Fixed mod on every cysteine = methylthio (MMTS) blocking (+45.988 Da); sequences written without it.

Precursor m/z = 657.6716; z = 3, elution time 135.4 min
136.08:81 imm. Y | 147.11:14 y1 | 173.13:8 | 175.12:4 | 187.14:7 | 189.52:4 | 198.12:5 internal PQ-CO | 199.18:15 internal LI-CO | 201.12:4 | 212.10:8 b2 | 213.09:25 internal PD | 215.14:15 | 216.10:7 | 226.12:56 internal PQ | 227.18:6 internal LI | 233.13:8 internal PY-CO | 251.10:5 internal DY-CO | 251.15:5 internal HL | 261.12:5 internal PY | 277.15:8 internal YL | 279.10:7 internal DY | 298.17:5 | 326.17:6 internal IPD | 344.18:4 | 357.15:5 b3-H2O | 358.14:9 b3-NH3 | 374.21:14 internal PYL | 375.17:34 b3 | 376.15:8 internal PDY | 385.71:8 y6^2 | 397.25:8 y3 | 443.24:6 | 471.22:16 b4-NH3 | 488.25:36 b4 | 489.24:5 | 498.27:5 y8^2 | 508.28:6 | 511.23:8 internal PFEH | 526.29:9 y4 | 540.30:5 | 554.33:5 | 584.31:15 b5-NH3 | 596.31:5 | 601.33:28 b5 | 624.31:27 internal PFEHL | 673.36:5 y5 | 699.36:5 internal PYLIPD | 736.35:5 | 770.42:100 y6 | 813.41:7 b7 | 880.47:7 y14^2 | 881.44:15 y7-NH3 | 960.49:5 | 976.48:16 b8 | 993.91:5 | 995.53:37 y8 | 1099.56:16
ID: NPYLIPDYPQPFEHLK (very strong)
Modifications: none | Molecular formula: C95H135N21O25 | Calculated monoisotopic mass: 1969.9938 Da | Backbone bonds with an ion: 11 of 15 | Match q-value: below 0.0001 | Taxon: Saccharomyces cerevisiae | Neutral mass: 1969.993 Da

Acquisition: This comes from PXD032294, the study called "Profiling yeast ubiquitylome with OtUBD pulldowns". Sample species: Saccharomyces cerevisiae. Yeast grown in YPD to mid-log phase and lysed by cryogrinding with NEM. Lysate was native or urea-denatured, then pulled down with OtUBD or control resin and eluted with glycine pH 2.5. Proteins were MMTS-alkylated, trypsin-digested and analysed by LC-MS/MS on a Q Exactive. Sample conditions: material: whole cell lysate, affinity pulldown eluate; medium: YPD; time: mid-exponential phase. Cleavage enzyme: trypsin. The mass spectrometer used for acquisition was Q Exactive.